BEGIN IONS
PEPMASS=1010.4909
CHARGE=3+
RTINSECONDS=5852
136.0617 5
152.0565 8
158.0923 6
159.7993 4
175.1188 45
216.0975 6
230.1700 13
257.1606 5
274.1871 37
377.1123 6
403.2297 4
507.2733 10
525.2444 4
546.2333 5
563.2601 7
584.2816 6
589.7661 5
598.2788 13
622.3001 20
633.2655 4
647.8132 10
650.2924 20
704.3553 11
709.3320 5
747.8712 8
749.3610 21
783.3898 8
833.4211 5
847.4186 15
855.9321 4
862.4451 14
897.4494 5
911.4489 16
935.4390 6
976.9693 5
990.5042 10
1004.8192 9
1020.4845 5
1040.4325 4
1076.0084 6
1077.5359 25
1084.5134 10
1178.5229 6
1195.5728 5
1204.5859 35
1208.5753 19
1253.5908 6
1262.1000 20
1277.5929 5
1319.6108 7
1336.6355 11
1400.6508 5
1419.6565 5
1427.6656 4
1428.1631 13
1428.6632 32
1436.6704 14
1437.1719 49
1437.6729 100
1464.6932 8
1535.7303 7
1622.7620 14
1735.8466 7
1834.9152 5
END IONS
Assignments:
* 175.1188 = y1
* 274.1871 = y2
* 1204.5859 = y21 2+
* 1077.5359 = y9
* 749.3610 = y6
* 622.3001 = b3
* 650.2924 = y5
* 1262.1000 = y22 2+
* 1208.5753 = y10
* 911.4489 = b14 2+
* 847.4186 = b13 2+
* 862.4451 = y7
* 1622.7620 = y14
* 598.2788 = b8 2+
* 704.3553 = b10 2+
* 1336.6355 = y11
* 990.5042 = y8
* 1084.5134 = b17 2+
* 647.8132 = b9 2+
* 507.2733 = b2
* 1004.8192 = p-NH3 3+
* 747.8712 = b11 2+
* 783.3898 = b12 2+
* 1464.6932 = y12
* 563.2601 = y4
* 1535.7303 = y13
* 1735.8466 = y15
* 1319.6108 = y23 2+
* 377.1123 = int. SC(+57.02)E
* 1178.5229 = b8-NH3
* 158.0923 = y1-NH3
* 1253.5908 = y22-NH3 2+
* 935.4390 = b6-NH3
* 216.0975 = int. SQ
* 1076.0084 = b17-NH3 2+
* 1834.9152 = y16
* 589.7661 = b8-NH3 2+
* 709.3320 = b4
* 257.1606 = y2-NH3
* 1020.4845 = b16 2+
* 976.9693 = b15 2+
* 546.2333 = y4-NH3
* 1277.5929 = b9-NH3
* 1419.6565 = b23-NH3 2+
* 633.2655 = y5-NH3
* 525.2444 = b7-NH3 2+
* 403.2297 = y3
Peptide call: (+304.21)-SDDSSRNEVISAQQMSQIVSC(+57.02)EVR
P(correct): 99%
Matched intensity: 66%
Bond coverage: 20 of 23
Source protein: Cysteine-rich secretory protein LCCL domain-containing 1 (CRISPLD1, Q9H336)
Neutral mass: 3028.451 Da
Order taken from the database: S5-E8

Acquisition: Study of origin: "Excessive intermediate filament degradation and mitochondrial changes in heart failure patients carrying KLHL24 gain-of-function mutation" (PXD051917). Derived from Homo sapiens. Digestion was done with trypsin. Fragmentation: HCD; instrument: Orbitrap Exploris 480.